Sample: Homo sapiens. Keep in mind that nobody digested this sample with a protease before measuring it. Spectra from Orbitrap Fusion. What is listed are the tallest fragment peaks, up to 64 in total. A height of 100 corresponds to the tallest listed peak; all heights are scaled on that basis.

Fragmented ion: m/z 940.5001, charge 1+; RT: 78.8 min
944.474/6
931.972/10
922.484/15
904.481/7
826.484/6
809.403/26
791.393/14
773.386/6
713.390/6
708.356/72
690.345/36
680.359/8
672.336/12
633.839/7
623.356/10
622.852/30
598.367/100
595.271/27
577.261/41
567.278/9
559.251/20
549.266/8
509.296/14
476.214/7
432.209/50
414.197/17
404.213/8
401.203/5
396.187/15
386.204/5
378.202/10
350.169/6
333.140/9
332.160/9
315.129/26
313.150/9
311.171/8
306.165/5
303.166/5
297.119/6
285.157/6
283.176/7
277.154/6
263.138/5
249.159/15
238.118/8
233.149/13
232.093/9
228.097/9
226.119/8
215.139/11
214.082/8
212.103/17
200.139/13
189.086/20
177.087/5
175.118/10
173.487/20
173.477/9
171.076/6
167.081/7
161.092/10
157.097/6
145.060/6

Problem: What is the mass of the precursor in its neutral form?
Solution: Applying (m/z − 1.00728) × 1 yields 939.493 Da.

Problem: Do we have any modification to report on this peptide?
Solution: No.

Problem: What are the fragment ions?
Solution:
* 233.149 = y2+ +TL
* 509.296 = y4+ +YI
* 189.086 = b2+ +TS
* 333.140 = b4+ +GS
* 432.209 = b5+ +V
* 595.271 = b6+ +Y
* 708.356 = b7+ +I
* 809.403 = b8+ +T
* 215.139 = y2-H2O+
* 315.129 = b4-H2O+
* 414.197 = b5-H2O+
* 577.261 = b6-H2O+
* 690.345 = b7-H2O+
* 791.393 = b8-H2O+
* 161.092 = a2+
* 404.213 = a5+
* 567.278 = a6+
* 680.359 = a7+
* 922.484 = prec-H2O+
* 145.060 = internal-SG
* 214.082 = internal-SGS-H2O
* 232.093 = internal-SGS
* 249.159 = internal-YI-CO
* 263.138 = internal-VY
* 277.154 = internal-YI
* 332.160 = internal-SVY-H2O
* 350.169 = internal-SVY
* 378.202 = internal-YIT

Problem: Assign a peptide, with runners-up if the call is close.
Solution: TSGSVYITL 99%

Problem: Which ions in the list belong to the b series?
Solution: b2, b4, b5, b6, b7 and b8.

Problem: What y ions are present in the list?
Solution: y2 and y4.